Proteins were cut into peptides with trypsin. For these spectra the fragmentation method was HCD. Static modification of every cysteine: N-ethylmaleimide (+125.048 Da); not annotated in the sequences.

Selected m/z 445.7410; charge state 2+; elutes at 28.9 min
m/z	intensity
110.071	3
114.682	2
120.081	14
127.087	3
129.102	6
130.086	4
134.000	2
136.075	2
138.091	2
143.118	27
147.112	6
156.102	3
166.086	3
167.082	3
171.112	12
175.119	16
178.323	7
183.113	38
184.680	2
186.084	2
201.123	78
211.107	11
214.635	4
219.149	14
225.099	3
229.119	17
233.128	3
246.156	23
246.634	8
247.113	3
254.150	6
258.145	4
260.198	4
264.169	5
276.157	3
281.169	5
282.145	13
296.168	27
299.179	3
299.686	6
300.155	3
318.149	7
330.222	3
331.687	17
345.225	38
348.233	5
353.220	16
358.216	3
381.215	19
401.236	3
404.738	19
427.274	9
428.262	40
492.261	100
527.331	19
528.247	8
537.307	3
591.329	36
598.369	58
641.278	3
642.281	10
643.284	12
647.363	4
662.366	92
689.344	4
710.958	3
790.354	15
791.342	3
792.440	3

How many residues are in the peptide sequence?
Peptide length = 8 residues.

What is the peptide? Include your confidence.
EVAVM[Oxidation]VAR (confident)

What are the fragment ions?
492.261 [y4]; 662.366 [y6]; 201.123 [a2]; 598.369 [y6-CH4SO]; 428.262 [y4-CH4SO]; 345.225 [y3]; 591.329 [y5]; 143.118 [VA-CO internal]; 296.168 [y5 2+]; 246.156 [y2]; 527.331 [y5-CH4SO]; 331.687 [y6 2+]; 229.119 [b2]; 175.119 [y1]; 282.145 [b3-H2O]; 171.112 [VA internal]; 211.107 [b2-H2O]; 528.247 [b5-H2O]; 246.634 [y4 2+]; 318.149 [AVM[Oxidation] internal]; 299.686 [y6-CH4SO 2+]; 264.169 [y5-CH4SO 2+]; 214.635 [y4-CH4SO 2+]; 300.155 [b3]; 247.113 [VM[Oxidation] internal]

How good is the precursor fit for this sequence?
The calculated m/z is 445.7418, so the error is -1.9 ppm.

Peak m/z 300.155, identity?
m/z 300.155, ion b3, the first 3 residues (EVA), charge 1+.

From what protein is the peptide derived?
Phosphoribosylaminoimidazole carboxylase (AAT19DRAFT_12132, A0A2T0AFF2, Rhodotorula toruloides), residues 240 to 247 (shared; other genes: 3).

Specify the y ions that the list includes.
y1, y2, y3, y4, y5 and y6.